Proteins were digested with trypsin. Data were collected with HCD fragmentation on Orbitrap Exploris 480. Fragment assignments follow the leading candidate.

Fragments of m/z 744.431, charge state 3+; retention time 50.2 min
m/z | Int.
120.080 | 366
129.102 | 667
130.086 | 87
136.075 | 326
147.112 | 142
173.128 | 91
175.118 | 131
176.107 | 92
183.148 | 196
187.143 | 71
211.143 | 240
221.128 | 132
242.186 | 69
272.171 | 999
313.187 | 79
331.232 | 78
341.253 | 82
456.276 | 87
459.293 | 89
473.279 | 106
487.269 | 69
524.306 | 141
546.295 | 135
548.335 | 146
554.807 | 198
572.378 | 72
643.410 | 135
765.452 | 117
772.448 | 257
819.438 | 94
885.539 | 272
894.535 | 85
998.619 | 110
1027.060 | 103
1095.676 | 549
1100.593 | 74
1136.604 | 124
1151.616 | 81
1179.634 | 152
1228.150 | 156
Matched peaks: 147.112 -> y1, 331.232 -> y3, 459.293 -> y4, 572.378 -> y5, 643.410 -> y6, 772.448 -> y7, 885.539 -> y8, 998.619 -> y9, 1095.676 -> y10, 548.335 -> y10^2+, 242.186 -> b2, 341.253 -> b3, 456.276 -> b4, 487.269 -> b8^2+, 1136.604 -> b9, 129.102 -> y1-H2O, 130.086 -> y1-NH3, 183.148 -> int. PL-CO, 211.143 -> int. PL, 313.187 -> int. AIQ, 524.306 -> int. PLIEA, 120.080 -> imm(F), 136.075 -> imm(Y)
Rank 1: KLVDKNQFYPLIEAIQLAK
How sure: secure
Backbone bonds with an ion: 13 of 18
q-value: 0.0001